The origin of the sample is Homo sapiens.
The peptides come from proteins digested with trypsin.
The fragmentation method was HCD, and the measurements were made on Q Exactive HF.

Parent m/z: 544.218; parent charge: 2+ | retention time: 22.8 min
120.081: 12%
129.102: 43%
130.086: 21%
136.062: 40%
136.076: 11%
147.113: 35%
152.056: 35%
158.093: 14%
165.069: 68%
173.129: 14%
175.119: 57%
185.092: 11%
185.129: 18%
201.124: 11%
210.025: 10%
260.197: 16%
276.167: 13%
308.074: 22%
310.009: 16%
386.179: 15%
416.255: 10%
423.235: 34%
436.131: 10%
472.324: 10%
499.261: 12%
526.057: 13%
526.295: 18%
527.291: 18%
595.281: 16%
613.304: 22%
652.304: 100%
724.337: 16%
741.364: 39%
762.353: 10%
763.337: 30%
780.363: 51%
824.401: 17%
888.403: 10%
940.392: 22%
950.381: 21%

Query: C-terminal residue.
Residue: arginine (R).

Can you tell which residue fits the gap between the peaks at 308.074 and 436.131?
Between the peaks lies a gap of 128.057, matching glutamine (Q), for which the residue mass is 128.059.

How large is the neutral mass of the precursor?
1086.421 Da, i.e. (m/z − 1.00728) × 2.

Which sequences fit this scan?
M[Oxidation]C[Carbamidomethyl]QGGDFTR (almost certain, 99%)

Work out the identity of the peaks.
120.081 imm(F) | 158.093 y1-NH3 | 175.119 y1 | 276.167 y2 | 308.074 b2 | 423.235 y3 | 436.131 b3 | 595.281 y5 | 652.304 y6 | 762.353 y7-H2O | 763.337 y7-NH3 | 780.363 y7 | 940.392 y8

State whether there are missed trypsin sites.
None were missed.